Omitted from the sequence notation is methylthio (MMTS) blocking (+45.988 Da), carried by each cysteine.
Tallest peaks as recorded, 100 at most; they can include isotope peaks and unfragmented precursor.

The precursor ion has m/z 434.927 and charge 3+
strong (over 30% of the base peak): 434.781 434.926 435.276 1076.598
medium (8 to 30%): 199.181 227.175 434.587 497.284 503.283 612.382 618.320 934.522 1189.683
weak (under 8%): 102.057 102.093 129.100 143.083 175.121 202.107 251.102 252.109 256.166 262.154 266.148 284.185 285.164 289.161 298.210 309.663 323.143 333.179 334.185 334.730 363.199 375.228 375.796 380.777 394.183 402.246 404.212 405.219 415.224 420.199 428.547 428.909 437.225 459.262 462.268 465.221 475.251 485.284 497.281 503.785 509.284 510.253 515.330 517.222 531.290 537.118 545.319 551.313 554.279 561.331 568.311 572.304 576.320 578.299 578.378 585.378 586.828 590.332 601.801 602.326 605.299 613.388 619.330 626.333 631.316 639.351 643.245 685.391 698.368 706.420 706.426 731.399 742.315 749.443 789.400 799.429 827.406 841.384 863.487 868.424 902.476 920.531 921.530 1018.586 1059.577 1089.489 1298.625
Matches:
#1 ILAAANHPNIIR | 0.98
Share of listed intensity explained: 48%
Bonds covered: 9 of 11
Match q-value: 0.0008
Protein: non-specific serine/threonine protein kinase (Tb03.3K10.210, Q57V67)
Protein's organism: Trypanosoma brucei
Order not fixed by the main ion series: N9-I11
Peak annotations: 175.121: y1 +R, 515.330: y4 +NII, 612.382: y5 +P, 749.443: y6 +H, 375.228: y6^2, 863.487: y7 +N, 934.522: y8 +A, 503.283: y9^2 +A, 1076.598: y10 +A, 1189.683: y11 +L, 227.175: b2 +IL, 298.210: b3 +A, 1059.577: y10-NH3, 586.828: y11-NH3^2, 199.181: a2, 434.926: precursor^3, 143.083: int(AA), 252.109: int(NH), 256.166: int(LAA), 394.183: int(AANH), 420.199: int(ANHP), 503.785: y9^2+i, 613.388: y5+i
Probably co-isolated: NFHEDVVVTSR/3 at m/z 434.89, with 363.199: y3, 462.268: y4, 643.245: b5, 742.315: b6, 841.384: b7

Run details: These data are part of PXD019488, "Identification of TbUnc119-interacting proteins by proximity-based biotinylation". The sample was taken from Trypanosoma brucei. The sample: strain: procyclic form; material: cells; genotype: N-terminal BioID2 fusion of TbUnc119 (3HA-BioID2-TbUnc119), cumate-inducible; treatment: proximity biotinylation bait: TbUnc119; extract: streptavidin affinity-purified biotinylated proteins, on-bead trypsin digest. Protease: trypsin. Mass spectrometer: TripleTOF 5600.